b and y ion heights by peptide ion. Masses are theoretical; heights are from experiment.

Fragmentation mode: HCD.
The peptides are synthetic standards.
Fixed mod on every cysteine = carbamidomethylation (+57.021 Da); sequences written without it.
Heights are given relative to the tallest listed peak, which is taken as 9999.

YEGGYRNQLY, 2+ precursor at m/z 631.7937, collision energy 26
- 182.081   1500 [y1]
- 293.113   4399 [b2]
- 295.165   1100 [y2]
- 350.135   500 [b3]
- 407.156   200 [b4]
- 420.685   200 [b7^2+]
- 484.715   3000 [b8^2+]
- 485.741   200 [y8^2+]
- 541.257   1700 [b9^2+]
- 550.262   300 [y9^2+]
- 693.368   700 [y5]
- 726.321   400 [b6]
- 840.363   400 [b7]
- 856.431   600 [y6]
- 913.453   700 [y7]
- 968.422   3601 [b8]
- 970.474   9999 [y8]
- 1081.506   1700 [b9]
- 1099.517   1400 [y9]

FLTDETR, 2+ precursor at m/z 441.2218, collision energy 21
- 261.160   3999 [b2]
- 311.146   300 [y5^2+]
- 362.207   400 [b3]
- 367.688   200 [y6^2+]
- 405.209   800 [y3]
- 477.234   100 [b4]
- 520.236   1000 [y4]
- 621.284   9999 [y5]
- 734.368   1000 [y6]

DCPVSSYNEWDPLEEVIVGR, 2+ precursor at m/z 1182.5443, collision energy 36
- 175.119   800 [y1]
- 232.140   1700 [y2]
- 276.065   2600 [b2]
- 331.209   1300 [y3]
- 373.118   700 [b3]
- 444.293   1200 [y4]
- 472.186   600 [b4]
- 543.361   1200 [y5]
- 646.250   100 [b6]
- 672.404   1200 [y6]
- 801.446   500 [y7]
- 1011.583   9999 [y9]
- 1126.610   1300 [y10]
- 1312.690   900 [y11]
- 1441.732   300 [y12]
- 1555.775   600 [y13]
- 1718.838   300 [y14]
- 1805.870   200 [y15]
- 1892.902   400 [y16]

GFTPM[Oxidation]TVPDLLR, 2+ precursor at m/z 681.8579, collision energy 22
- 205.097   300 [b2]
- 306.145   600 [b3]
- 529.289   9999 [y9^2+]
- 579.813   1800 [y10^2+]
- 613.367   1400 [y5]
- 712.435   200 [y6]
- 750.349   500 [b7]
- 813.483   200 [y7]
- 1057.571   800 [y9]

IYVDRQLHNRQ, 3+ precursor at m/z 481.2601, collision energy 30
- 147.076   3100 [y1]
- 277.155   700 [b2]
- 277.643   200 [y4^2+]
- 417.220   500 [y3]
- 533.779   1300 [y8^2+]
- 554.279   400 [y4]
- 570.301   800 [b9^2+]
- 583.313   8300 [y9^2+]
- 664.845   9999 [y10^2+]
- 667.363   200 [y5]
- 775.410   200 [b6]
- 888.494   200 [b7]

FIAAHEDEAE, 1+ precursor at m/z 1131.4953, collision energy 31
- 261.160   1400 [b2]
- 332.197   2900 [b3]
- 403.234   900 [b4]
- 540.293   7402 [b5]
- 669.336   7699 [b6]
- 729.269   9999 [y6]
- 784.362   7001 [b7]
- 800.306   2900 [y7]
- 871.343   4399 [y8]
- 913.405   7402 [b8]
- 984.427   6201 [y9]

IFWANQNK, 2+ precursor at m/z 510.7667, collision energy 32
- 147.113   200 [y1]
- 261.156   3000 [y2]
- 380.690   500 [y6^2+]
- 389.214   600 [y3]
- 447.239   300 [b3]
- 454.225   300 [y7^2+]
- 503.257   2400 [y4]
- 574.294   5097 [y5]
- 760.374   9999 [y6]
- 907.442   2500 [y7]

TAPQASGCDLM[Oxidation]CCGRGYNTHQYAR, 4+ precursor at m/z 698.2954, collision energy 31
- 173.092   3750 [b2]
- 175.119   2500 [y1]
- 445.217   2500 [y7^2+]
- 537.278   9999 [y4]
- 634.943   1250 [y15^3+]
- 661.821   1250 [y11^2+]
- 741.836   3750 [y12^2+]
- 745.636   2500 [y18^3+]
- 774.647   2500 [y19^3+]
- 798.326   5000 [y20^3+]
- 821.852   5000 [y13^2+]
- 873.363   1250 [y22^3+]
- 889.427   2500 [y7]
- 895.369   3750 [y14^2+]
- 951.911   2500 [y15^2+]
- 1009.425   2500 [y16^2+]
- 1196.986   1250 [y20^2+]